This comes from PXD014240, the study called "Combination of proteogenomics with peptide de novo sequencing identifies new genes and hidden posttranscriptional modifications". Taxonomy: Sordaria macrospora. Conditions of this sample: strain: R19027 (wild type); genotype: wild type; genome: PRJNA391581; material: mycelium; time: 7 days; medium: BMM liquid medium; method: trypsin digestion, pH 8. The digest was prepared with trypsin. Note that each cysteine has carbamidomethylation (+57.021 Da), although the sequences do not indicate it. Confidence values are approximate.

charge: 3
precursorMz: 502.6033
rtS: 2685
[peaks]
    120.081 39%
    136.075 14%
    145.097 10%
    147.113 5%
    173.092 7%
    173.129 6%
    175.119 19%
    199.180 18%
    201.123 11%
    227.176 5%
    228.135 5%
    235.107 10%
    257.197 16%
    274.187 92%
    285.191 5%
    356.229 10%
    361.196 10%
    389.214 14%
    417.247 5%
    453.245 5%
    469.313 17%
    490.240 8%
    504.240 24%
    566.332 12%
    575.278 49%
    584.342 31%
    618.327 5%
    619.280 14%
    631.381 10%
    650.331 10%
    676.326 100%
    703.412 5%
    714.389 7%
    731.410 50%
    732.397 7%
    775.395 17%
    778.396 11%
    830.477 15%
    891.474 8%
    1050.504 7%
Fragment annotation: 120.081 is immonium F, 145.097 is TA-CO internal, 173.092 is TA internal, 173.129 is VT-CO internal, 175.119 is y1, 201.123 is VT internal, 228.135 is GVA internal, 257.197 is a3, 274.187 is y2, 285.191 is b3, 356.229 is b4, 389.214 is y3, 469.313 is b5, 504.240 is y4, 566.332 is b6-H2O, 575.278 is y5, 584.342 is b6, 676.326 is y6, 703.412 is a7, 714.389 is b7-NH3, 731.410 is b7, 775.395 is y7, 830.477 is b8
Possible sequences: {"KGVAIN(deam)FVTADDVR": "99%"}
Molecular formula: C66H108N18O22 | Monoisotopic mass: 1504.7886 Da | Explained intensity: 79% | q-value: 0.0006 | Source protein: ATP-dependent RNA helicase eIF4A (SMACR_00367, A0A8S8ZRD4) | Organism: Sordaria macrospora | Measured neutral mass: 1504.788 Da | Order not shown by the fragments: K1-V3